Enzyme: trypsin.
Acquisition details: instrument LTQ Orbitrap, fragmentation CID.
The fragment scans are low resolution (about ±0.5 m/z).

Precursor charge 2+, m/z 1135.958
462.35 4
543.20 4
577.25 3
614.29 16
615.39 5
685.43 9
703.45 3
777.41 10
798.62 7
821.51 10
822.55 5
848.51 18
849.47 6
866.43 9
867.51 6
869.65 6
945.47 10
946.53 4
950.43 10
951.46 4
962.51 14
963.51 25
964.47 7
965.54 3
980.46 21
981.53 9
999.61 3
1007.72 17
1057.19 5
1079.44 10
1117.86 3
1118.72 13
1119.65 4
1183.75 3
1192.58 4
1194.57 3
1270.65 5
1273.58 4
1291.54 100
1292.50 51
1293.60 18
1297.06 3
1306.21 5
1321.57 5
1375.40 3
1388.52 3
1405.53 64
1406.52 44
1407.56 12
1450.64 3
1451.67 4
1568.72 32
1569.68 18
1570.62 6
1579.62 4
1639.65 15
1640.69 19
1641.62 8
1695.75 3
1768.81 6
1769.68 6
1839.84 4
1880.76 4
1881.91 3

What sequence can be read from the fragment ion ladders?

The precursor has m/z 1135.958 and charge 2+, which gives a neutral mass of 2269.901 Da.

Reading the y ions from the C-terminus, with water plus a proton (19.018) as the start:
y? 462.35: +443.33 = an unread stretch
y? 577.25: +114.90 = D
y? 821.51: +244.26 = a gap consistent with D + E, or F + P, or L/I + M, or M(+15.99) + P
y? 950.43: +128.92 = E
y? 1079.44: +129.01 = E
y? 1194.57: +115.13 = D
y? 1291.54: +96.97 = P
y? 1405.53: +113.99 = N
y? 1568.72: +163.19 = Y
y? 1639.65: +70.93 = A
y? 1768.81: +129.16 = E
y? 1839.84: +71.03 = A
From the last y ion to the intact peptide (MH+): 431.07 = an unread stretch

From a start of one proton (1.007), the b ions read from the N-terminal end:
b? 866.43: +865.42 = an unread stretch
b? 980.46: +114.03 = N
b? 1192.58: +212.12 = a gap consistent with D + P, or L/I + V
b? 1321.57: +128.99 = E
b? 1450.64: +129.07 = E
b? 1579.62: +128.98 = E
b? 1880.76: +301.14 = a gap consistent with D + W
Difference between MH+ less water and the last b ion: 372.14 = maybe W + W

The complement of y 577.25 lies 115.05 from b 1579.62: D
The complement of y 462.35 lies 71.19 from b 1880.76: A

That gives [431.07]AEAYNPDEEEDDA[372.14]; these steps do not settle the rest.

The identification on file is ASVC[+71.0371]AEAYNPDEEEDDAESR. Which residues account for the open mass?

ASVC[+71.0371] accounts for the 431.07 gap (calc. 431.184).
ESR accounts for the 372.14 gap (calc. 372.176).
Calculated mass 2269.892 Da; observed 2269.901 Da.

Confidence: 90%
Fragment ions:
* 1291.54 = y11
* 1405.53 = y12
* 1292.50 = y11 iso1
* 1406.52 = y12 iso1
* 1568.72 = y13
* 963.51 = b9-NH3
* 980.46 = b9
* 1640.69 = y14 iso1
* 1569.68 = y13 iso1
* 848.51 = b8-H2O
* 1007.72 = y17²⁺
* 614.29 = b6-H2O
* 1639.65 = y14
* 962.51 = b9-H2O
* 950.43 = y8
* 821.51 = y7
* 1079.44 = y9
* 866.43 = b8
* 685.43 = b7-H2O
* 981.53 = b9 iso1
* 964.47 = b9-NH3 iso1
* 1769.68 = y15 iso1
* 1768.81 = y15
* 867.51 = b8 iso1
* 849.47 = b8-H2O iso1
* 1057.19 = y18²⁺
* 1321.57 = b12
* 615.39 = b6-H2O iso1
* 822.55 = y7 iso1
* 462.35 = y4
* 1273.58 = y11-H2O
* 1579.62 = b14
* 1192.58 = b11
* 951.46 = y8 iso1
* 1880.76 = b17
* 1451.67 = b13 iso1
* 1839.84 = y16
* 577.25 = y5
* 1388.52 = y12-NH3
* 1194.57 = y10
* 1450.64 = b13
* 1881.91 = b17 iso1